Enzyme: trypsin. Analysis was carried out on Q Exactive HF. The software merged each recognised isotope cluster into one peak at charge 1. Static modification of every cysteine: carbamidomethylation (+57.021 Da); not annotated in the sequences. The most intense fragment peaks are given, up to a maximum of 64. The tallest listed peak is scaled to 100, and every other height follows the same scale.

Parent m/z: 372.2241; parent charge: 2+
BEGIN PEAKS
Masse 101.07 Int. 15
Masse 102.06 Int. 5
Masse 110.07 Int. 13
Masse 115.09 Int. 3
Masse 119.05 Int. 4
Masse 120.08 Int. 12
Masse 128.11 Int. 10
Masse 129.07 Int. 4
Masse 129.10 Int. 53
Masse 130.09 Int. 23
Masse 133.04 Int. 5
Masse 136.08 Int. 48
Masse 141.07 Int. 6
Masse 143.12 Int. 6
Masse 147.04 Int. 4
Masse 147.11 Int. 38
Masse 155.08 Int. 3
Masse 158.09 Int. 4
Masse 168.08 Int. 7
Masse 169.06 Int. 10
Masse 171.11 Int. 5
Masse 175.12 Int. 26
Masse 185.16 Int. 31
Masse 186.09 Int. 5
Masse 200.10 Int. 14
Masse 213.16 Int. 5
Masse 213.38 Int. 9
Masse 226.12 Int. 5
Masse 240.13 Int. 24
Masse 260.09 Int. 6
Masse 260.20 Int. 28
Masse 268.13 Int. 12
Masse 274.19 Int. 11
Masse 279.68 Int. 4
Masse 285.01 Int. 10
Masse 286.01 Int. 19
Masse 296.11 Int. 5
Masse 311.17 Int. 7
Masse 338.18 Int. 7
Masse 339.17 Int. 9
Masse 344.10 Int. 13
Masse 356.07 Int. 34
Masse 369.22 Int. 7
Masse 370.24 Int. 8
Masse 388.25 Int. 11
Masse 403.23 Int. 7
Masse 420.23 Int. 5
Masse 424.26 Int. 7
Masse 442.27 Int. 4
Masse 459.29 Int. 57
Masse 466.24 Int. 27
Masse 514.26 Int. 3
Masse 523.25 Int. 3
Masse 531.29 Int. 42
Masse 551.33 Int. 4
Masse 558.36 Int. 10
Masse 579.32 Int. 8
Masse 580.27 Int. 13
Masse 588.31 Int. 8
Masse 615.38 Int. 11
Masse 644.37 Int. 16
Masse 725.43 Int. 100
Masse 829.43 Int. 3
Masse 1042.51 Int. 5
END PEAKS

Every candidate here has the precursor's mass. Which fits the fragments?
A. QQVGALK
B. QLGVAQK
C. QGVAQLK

Answer: C
Matching the b and y ions to the spectrum gives 4 for A, 2 for B and 8 for C.

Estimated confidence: 0.99
Explained peaks:
101.07  a1
129.10  y1-H2O
130.09  y1-NH3
147.11  y1
158.09  a2
168.08  b2-H2O
169.06  b2-NH3
186.09  b2
260.20  y2
268.13  b3-NH3
279.68  y5²⁺
338.18  b4-H2O
339.17  b4-NH3
370.24  y3-H2O
388.25  y3
442.27  y4-NH3
459.29  y4
466.24  b5-H2O
558.36  y5
579.32  b6-H2O
615.38  y6